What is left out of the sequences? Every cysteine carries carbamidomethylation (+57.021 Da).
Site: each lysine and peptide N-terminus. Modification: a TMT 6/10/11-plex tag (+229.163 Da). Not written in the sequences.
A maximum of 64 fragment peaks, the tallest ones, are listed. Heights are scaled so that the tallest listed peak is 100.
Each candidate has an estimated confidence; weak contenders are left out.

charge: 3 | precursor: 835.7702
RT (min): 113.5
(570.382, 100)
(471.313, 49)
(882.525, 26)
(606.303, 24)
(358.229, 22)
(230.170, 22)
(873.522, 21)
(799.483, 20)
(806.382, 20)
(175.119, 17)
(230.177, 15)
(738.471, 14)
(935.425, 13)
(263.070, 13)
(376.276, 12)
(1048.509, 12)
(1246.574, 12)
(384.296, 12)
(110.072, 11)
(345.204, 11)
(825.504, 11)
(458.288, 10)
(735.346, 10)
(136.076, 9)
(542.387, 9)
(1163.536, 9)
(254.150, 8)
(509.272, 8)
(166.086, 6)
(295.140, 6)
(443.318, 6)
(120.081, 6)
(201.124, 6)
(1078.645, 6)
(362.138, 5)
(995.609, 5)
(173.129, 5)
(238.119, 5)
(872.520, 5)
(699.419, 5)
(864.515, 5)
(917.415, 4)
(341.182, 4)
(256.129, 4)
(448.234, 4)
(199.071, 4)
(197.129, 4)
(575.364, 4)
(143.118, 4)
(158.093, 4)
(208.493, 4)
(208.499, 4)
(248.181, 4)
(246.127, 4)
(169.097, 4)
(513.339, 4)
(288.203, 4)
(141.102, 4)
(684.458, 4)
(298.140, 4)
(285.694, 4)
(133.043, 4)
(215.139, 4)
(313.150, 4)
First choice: QLVPASGLTVM[Oxidation]DLEAEGTCLR (prob. 99%)
Mods: oxidation on M11 | Chemical formula: C103[13C]4H182N27[15N]O36S2 | Matched intensity: 69% | Bond coverage: 16 of 20 | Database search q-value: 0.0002 | Observed mass: 2504.289 Da | Stretches of unproven order: P4-A5, T9-M11, G17-T18
Labelled peaks:
y(1)	175.119
y(2)	288.203
y(3)	448.234
y(5)	606.303
y(6)	735.346
y(7)	806.382
y(8)	935.425
y(9)	1048.509
y(10)	1163.536
b(1)	358.229
b(2)	471.313
b(3)	570.382
b(5)	738.471
b(6)	825.504
b(7)	882.525
b(8)	995.609
y(1)-NH3	158.093
y(5)-NH3 2+	295.140
y(8)-H2O	917.415
y(11)-CH4SO	1246.574
b(7)-H2O	864.515
b(9)-H2O	1078.645
a(2)	443.318
a(3)	542.387
int(PA-CO)	141.102
int(PA)	169.097
int(TV-CO)	173.129
int(VP)	197.129
int(TV)	201.124
int(LT)	215.139
int(PAS-H2O)	238.119
int(PAS)	256.129
int(M[Oxidation]D)	263.070
int(PASG)	313.150
int(VM[Oxidation]D)	362.138
C(cam) immonium	133.043
whole tag	230.170

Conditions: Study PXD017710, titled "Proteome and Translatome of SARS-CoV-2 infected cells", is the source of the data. The biological material was derived from Homo sapiens. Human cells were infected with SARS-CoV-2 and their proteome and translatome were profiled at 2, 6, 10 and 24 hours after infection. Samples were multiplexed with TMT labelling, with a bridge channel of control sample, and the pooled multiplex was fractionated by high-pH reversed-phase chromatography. The sample: run type: fraction series; material: cells; fraction: 4. For digestion, trypsin was used. Fragmentation: HCD; instrument: Q Exactive HF.